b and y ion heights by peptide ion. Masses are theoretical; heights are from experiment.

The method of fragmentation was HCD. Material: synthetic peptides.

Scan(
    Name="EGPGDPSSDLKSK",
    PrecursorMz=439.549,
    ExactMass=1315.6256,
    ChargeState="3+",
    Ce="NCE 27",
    data=[(147.11, 1, "y1"), (187.07, 2, "b2"), (234.14, 4, "y2"), (238.17, 6, "y4^2+"), (295.68, 1, "y5^2+"), (339.20, 2, "y6^2+"), (362.24, 3, "y3"), (382.71, 3, "y7^2+"), (431.24, 100, "y8^2+"), (475.32, 5, "y4"), (488.75, 10, "y9^2+"), (517.26, 11, "y10^2+"), (565.79, 13, "y11^2+"), (590.35, 3, "y5"), (594.30, 3, "y12^2+"), (677.38, 10, "y6"), (764.41, 11, "y7"), (861.47, 5, "y8")]
)

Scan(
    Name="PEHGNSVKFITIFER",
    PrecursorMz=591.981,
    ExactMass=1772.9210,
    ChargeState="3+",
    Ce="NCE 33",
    data=[(175.12, 27, "y1"), (227.10, 11, "b2"), (304.16, 4, "y2"), (311.63, 4, "b6^2+"), (364.16, 7, "b3"), (421.18, 1, "b4"), (425.21, 4, "b8^2+"), (451.23, 17, "y3"), (498.75, 18, "b9^2+"), (527.31, 6, "y8^2+"), (535.23, 6, "b5"), (555.29, 2, "b10^2+"), (564.31, 23, "y4"), (622.26, 18, "b6"), (665.36, 100, "y5"), (705.89, 11, "y12^2+"), (721.33, 22, "b7"), (774.42, 35, "y13^2+"), (778.45, 60, "y6"), (838.94, 8, "y14^2+"), (849.42, 9, "b8"), (925.51, 70, "y7"), (1053.61, 18, "y8"), (1239.71, 2, "y10"), (1410.77, 2, "y12")]
)

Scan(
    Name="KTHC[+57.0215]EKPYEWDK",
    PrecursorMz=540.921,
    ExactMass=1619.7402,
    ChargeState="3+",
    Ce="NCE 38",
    data=[(147.11, 53, "y1"), (230.15, 7, "b2"), (262.14, 53, "y2"), (367.21, 12, "b3"), (392.69, 12, "b6^2+"), (419.19, 33, "y6^2+"), (448.22, 72, "y3"), (527.24, 9, "b4"), (577.26, 42, "y4"), (587.27, 7, "b9^2+"), (627.78, 14, "y9^2+"), (656.28, 30, "b5"), (696.31, 30, "y10^2+"), (737.82, 7, "b11^2+"), (740.33, 49, "y5"), (746.83, 16, "y11^2+"), (784.38, 16, "b6"), (837.38, 100, "y6"), (965.47, 12, "y7"), (1094.52, 7, "y8"), (1173.54, 2, "b9"), (1254.55, 16, "y9")]
)

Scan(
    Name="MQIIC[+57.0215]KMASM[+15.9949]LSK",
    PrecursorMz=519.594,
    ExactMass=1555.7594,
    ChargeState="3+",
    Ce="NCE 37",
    data=[(147.11, 71, "y1"), (234.14, 34, "y2"), (260.11, 100, "b2"), (347.23, 18, "y3"), (373.19, 27, "b3"), (494.26, 10, "y4"), (536.25, 35, "y9^2+"), (581.30, 27, "y5"), (592.80, 11, "y10^2+"), (649.34, 10, "y11^2+"), (652.33, 50, "y6"), (713.37, 9, "y12^2+"), (783.37, 48, "y7"), (911.47, 21, "y8"), (1071.50, 27, "y9"), (1184.58, 9, "y10")]
)

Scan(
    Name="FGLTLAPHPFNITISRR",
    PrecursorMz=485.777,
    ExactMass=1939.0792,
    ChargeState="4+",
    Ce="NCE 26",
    data=[(175.12, 2, "y1"), (205.10, 21, "b2"), (318.18, 5, "b3"), (368.55, 4, "y9^3+"), (414.24, 12, "y10^3+"), (419.23, 4, "b4"), (430.26, 2, "y7^2+"), (446.59, 39, "y11^3+"), (470.27, 23, "y12^3+"), (503.79, 1, "y8^2+"), (507.96, 18, "y13^3+"), (541.64, 47, "y14^3+"), (552.32, 42, "y9^2+"), (579.34, 18, "y15^3+"), (598.34, 22, "y16^3+"), (620.85, 9, "y10^2+"), (669.38, 100, "y11^2+"), (704.89, 39, "y12^2+"), (705.38, 27, "b13^2+"), (761.44, 17, "y13^2+"), (761.92, 14, "b14^2+"), (811.96, 12, "y14^2+")]
)

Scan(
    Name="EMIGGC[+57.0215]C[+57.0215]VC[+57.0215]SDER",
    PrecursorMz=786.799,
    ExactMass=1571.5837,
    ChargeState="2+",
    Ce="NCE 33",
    data=[(175.12, 18, "y1"), (261.09, 51, "b2"), (304.16, 32, "y2"), (419.19, 10, "y3"), (463.18, 3, "y7^2+"), (506.22, 19, "y4"), (543.19, 7, "y8^2+"), (656.76, 9, "y11^2+"), (666.25, 48, "y5"), (765.32, 27, "y6"), (925.35, 34, "y7"), (1085.38, 19, "y8"), (1142.40, 32, "y9"), (1199.42, 100, "y10"), (1312.51, 19, "y11")]
)

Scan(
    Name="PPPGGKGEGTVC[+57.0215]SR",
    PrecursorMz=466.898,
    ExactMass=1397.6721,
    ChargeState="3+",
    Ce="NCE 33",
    data=[(175.12, 2, "y1"), (195.11, 6, "b2"), (262.15, 2, "y2"), (406.21, 1, "b5"), (422.18, 13, "y3"), (497.24, 3, "y9^2+"), (521.25, 10, "y4"), (525.75, 5, "y10^2+"), (554.26, 14, "y11^2+"), (602.79, 100, "y12^2+"), (622.30, 4, "y5"), (651.32, 44, "y13^2+"), (679.32, 17, "y6"), (808.36, 4, "y7"), (865.38, 19, "y8"), (1107.52, 3, "y11"), (1204.57, 1, "y12")]
)

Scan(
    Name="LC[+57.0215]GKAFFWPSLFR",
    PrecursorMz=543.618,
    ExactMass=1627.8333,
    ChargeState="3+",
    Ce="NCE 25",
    data=[(175.12, 1, "y1"), (274.12, 8, "b2"), (310.18, 50, "y5^2+"), (322.19, 1, "y2"), (403.22, 6, "y6^2+"), (412.71, 3, "b7^2+"), (435.27, 4, "y3"), (505.75, 17, "b8^2+"), (522.30, 14, "y4"), (554.28, 3, "b9^2+"), (619.36, 100, "y5"), (677.34, 3, "b6"), (678.37, 16, "y11^2+"), (758.38, 15, "y12^2+"), (805.44, 6, "y6"), (824.41, 23, "b7"), (952.50, 2, "y7"), (1010.49, 11, "b8")]
)

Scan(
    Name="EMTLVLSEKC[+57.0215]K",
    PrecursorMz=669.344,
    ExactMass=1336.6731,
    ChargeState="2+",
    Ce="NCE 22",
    data=[(147.11, 13, "y1"), (261.09, 20, "b2"), (307.14, 15, "y2"), (362.14, 23, "b3"), (435.24, 21, "y3"), (475.22, 25, "b4"), (488.78, 6, "y8^2+"), (539.30, 73, "y9^2+"), (564.28, 7, "y4"), (574.29, 30, "b5"), (604.82, 16, "y10^2+"), (651.31, 80, "y5"), (687.37, 12, "b6"), (764.40, 100, "y6"), (863.47, 70, "y7"), (903.45, 4, "b8"), (976.55, 37, "y8"), (1077.60, 29, "y9"), (1191.57, 12, "b10")]
)

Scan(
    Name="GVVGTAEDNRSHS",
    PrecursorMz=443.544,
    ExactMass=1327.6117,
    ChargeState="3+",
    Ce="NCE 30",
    data=[(106.05, 3, "y1"), (157.10, 41, "b2"), (243.11, 7, "y2"), (256.17, 5, "b3"), (300.65, 9, "y5^2+"), (330.14, 2, "y3"), (358.16, 3, "y6^2+"), (422.68, 7, "y7^2+"), (458.20, 29, "y8^2+"), (486.24, 2, "y4"), (508.72, 32, "y9^2+"), (537.23, 100, "y10^2+"), (586.77, 52, "y11^2+"), (600.28, 15, "y5"), (715.31, 19, "y6"), (843.38, 2, "b9"), (844.35, 25, "y7"), (915.39, 18, "y8"), (1016.44, 5, "y9"), (1073.46, 6, "y10")]
)

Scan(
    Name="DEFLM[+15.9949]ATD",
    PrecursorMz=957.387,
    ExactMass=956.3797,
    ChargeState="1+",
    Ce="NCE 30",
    data=[(235.09, 5, "y2"), (245.08, 57, "b2"), (392.15, 100, "b3"), (453.16, 14, "y4"), (505.23, 41, "b4"), (566.25, 6, "y5"), (652.26, 14, "b5"), (723.30, 7, "b6")]
)

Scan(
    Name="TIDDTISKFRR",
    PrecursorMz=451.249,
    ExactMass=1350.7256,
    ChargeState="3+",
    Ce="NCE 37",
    data=[(175.12, 66, "y1"), (215.14, 12, "b2"), (303.70, 4, "y4^2+"), (331.22, 2, "y2"), (347.21, 10, "y5^2+"), (403.75, 9, "y6^2+"), (454.28, 68, "y7^2+"), (478.29, 5, "y3"), (511.79, 50, "y8^2+"), (569.30, 100, "y9^2+"), (606.38, 3, "y4"), (625.85, 13, "y10^2+"), (693.42, 11, "y5"), (806.50, 2, "y6")]
)

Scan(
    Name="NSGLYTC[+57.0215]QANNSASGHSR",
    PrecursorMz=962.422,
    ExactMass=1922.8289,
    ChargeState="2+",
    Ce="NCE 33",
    data=[(202.08, 100, "b2"), (259.10, 90, "b3"), (262.15, 32, "y2"), (372.19, 42, "b4"), (399.21, 25, "y3"), (456.23, 27, "y4"), (543.26, 42, "y5"), (614.30, 25, "y6"), (701.33, 28, "y7"), (815.38, 38, "y8"), (929.42, 68, "y9"), (1000.46, 63, "y10"), (1128.51, 50, "y11"), (1288.54, 71, "y12"), (1389.59, 63, "y13"), (1552.66, 54, "y14")]
)